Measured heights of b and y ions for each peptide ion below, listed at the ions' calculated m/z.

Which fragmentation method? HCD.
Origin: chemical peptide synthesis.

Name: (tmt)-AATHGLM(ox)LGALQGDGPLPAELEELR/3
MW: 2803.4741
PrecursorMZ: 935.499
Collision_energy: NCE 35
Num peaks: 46
175.119 14 y1+
288.203 18 y2+
301.207 4 b1+
305.679 15 b4++
334.190 73 b5++
372.244 6 b2+
390.732 61 b6++
417.246 9 y3+
464.250 100 b7++
473.292 16 b3+
478.756 6 y8++
520.792 22 b8++
535.298 6 y9++
546.288 6 y4+
549.302 83 b9++
584.821 55 b10++
610.351 21 b4+
641.363 8 b11++
659.372 16 y5+
667.372 19 b5+
705.392 6 b12++
733.903 1 b13++
780.457 24 b6+
788.415 10 y6+
791.416 4 b14++
819.927 3 b15++
859.452 8 y7+
868.454 2 b16++
927.492 9 b7+
956.505 84 y8+
1040.576 3 b8+
1069.589 6 y9+
1097.598 4 b9+
1166.642 23 y10+
1168.635 7 b10+
1223.663 93 y11+
1281.719 4 b11+
1338.690 13 y12+
1395.711 39 y13+
1409.777 1 b12+
1523.770 16 y14+
1636.854 10 y15+
1638.847 1 b15+
1707.891 4 y16+
1764.913 6 y17+
1877.997 2 y18+

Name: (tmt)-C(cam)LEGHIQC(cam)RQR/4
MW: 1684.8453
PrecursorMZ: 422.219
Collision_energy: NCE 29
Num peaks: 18
175.119 11 y1+
303.178 2 y2+
333.175 32 y7+++
352.182 55 y8+++
374.188 15 y5++
390.201 51 b1+
395.196 2 y9+++
413.708 16 b5++
430.730 74 y6++
470.250 2 b6++
499.259 27 y7++
503.285 44 b2+
504.585 5 b10+++
527.770 100 y8++
592.291 28 y9++
632.328 22 b3+
648.833 4 y10++
689.349 17 b4+

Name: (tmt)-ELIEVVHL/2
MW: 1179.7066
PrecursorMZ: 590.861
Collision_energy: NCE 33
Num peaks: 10
269.161 100 y2+
359.213 5 b1+
368.229 10 y3+
467.298 2 y4+
472.297 8 b2+
525.313 25 b7++
585.381 13 b3+
714.424 49 b4+
813.492 71 b5+
912.560 70 b6+

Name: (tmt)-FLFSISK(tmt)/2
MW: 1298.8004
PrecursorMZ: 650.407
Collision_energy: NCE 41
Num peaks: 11
376.276 30 y1+
377.239 100 b1+
463.308 58 y2+
490.323 63 b2+
576.392 20 y3+
637.391 35 b3+
663.424 38 y4+
724.423 43 b4+
810.492 33 y5+
837.507 10 b5+
923.576 21 y6+

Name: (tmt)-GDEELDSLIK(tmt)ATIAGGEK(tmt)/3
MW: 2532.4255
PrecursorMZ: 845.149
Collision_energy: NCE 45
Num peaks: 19
287.192 12 b1+
376.276 48 y1+
402.219 64 b2+
505.318 7 y2+
531.261 30 b3+
562.340 11 y3+
619.361 36 y4+
660.304 65 b4+
666.916 3 y9++
690.398 39 y5+
773.388 22 b5+
779.940 15 b10++
803.482 13 y6+
815.459 10 b11++
865.982 7 b12++
888.415 100 b6+
904.530 18 y7+
1088.531 37 b8+
1201.615 19 b9+